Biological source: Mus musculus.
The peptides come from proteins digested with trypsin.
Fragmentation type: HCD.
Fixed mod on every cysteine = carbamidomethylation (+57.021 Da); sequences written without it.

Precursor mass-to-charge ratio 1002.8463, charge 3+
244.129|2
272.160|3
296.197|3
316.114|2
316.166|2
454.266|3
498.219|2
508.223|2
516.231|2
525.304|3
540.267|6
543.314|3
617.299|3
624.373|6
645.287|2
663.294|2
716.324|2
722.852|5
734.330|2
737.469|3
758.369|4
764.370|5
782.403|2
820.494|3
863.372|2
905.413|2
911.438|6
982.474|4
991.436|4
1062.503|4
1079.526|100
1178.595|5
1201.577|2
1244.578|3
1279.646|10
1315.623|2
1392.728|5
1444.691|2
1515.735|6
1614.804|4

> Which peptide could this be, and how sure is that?
SLAEDFAEQPIKDAVITVPAFFNQAER, confident

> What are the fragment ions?
617.299 → y5
764.370 → y6 +F
911.438 → y7 +F
982.474 → y8 +A
1079.526 → y9 +P
540.267 → y9^2+
1178.595 → y10 +V
1279.646 → y11 +T
1392.728 → y12 +I
272.160 → b3 +SLA
516.231 → b5 +ED
663.294 → b6 +F
734.330 → b7 +A
863.372 → b8 +E
991.436 → b9 +Q
1201.577 → b11 +PI
1444.691 → b13 +KD
722.852 → b13^2+
1515.735 → b14 +A
758.369 → b14^2+
1614.804 → b15 +V
1062.503 → y9-17
498.219 → b5-18
645.287 → b6-18
716.324 → b7-18
244.129 → int(KD)
316.114 → int(AED)
316.166 → int(PAF)
454.266 → int(PIKD)
525.304 → int(PIKDA)
624.373 → int(PIKDAV)

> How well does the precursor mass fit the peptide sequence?
Since the calculated m/z is 1002.8451, the error works out to +1.2 ppm.